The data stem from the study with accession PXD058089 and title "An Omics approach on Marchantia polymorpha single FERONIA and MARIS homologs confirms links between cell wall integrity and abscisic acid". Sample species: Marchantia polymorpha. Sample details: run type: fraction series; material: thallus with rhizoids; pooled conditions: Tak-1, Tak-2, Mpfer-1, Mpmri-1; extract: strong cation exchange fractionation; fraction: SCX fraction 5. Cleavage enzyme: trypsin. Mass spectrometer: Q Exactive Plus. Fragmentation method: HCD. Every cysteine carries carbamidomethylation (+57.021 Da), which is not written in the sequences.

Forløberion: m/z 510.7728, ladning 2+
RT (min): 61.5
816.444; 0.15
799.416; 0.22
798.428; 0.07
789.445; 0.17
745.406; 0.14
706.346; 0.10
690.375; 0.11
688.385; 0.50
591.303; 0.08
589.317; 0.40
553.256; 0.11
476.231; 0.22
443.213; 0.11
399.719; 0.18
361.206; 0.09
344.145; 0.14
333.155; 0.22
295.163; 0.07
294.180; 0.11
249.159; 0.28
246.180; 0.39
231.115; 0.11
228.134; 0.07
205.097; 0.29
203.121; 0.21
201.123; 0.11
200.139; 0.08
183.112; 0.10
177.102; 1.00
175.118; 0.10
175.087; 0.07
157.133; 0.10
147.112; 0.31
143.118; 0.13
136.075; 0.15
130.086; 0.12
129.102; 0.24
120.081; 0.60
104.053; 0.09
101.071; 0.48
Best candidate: GFQVIDDVK (confidence 99%)
Modified residues: none; Molecular formula: C46H73N11O15; Share of listed intensity explained: 72%; Cleavages seen: 7 of 8; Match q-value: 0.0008; Neutral mass: 1019.531 Da; Order taken from the database: G1-F2
Fragment matches:
147.112 → y1
246.180 → y2
361.206 → y3
476.231 → y4
589.317 → y5
295.163 → y5++
688.385 → y6
816.444 → y7
205.097 → b2
333.155 → b3
129.102 → y1-H2O
130.086 → y1-NH3
798.428 → y7-H2O
799.416 → y7-NH3
399.719 → y7-H2O++
177.102 → a2
200.139 → internal QV-CO
228.134 → internal QV
344.145 → internal IDD
443.213 → internal VIDD
101.071 → imm. Q
120.081 → imm. F